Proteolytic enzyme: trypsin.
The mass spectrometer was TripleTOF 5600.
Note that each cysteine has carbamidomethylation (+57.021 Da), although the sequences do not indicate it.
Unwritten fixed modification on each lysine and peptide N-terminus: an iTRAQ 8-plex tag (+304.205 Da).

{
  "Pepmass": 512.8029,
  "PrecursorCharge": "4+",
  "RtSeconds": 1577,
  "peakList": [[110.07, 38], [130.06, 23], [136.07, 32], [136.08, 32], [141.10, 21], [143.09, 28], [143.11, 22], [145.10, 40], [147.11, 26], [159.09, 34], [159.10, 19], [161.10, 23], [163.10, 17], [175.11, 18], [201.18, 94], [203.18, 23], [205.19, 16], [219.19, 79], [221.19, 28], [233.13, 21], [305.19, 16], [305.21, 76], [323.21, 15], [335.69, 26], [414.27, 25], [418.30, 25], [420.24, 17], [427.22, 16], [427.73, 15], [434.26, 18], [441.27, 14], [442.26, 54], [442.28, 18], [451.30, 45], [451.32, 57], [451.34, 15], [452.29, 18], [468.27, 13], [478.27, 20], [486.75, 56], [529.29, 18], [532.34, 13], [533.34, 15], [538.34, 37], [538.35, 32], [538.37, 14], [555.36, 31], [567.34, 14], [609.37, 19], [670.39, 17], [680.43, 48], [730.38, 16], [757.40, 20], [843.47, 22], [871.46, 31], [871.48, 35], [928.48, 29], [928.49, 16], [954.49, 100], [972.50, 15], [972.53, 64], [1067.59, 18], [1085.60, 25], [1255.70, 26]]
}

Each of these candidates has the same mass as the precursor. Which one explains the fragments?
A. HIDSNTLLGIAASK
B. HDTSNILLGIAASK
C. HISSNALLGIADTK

Answer: A
Count of matched b and y ions: 13 for A, 8 for B and 4 for C.

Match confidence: 99%
Annotation: b6-H2O at 954.49, y1 at 451.32, b6²⁺ at 486.75, b1 at 442.26, y4 at 680.43, y2 at 538.35, b2 at 555.36, b5 at 871.46, b3²⁺ at 335.69, b9 at 1255.70, b7 at 1085.60, a1 at 414.27, a5 at 843.47, b4 at 757.40, b7-H2O at 1067.59, b3 at 670.39, b6 at 972.50, b5-NH3²⁺ at 427.73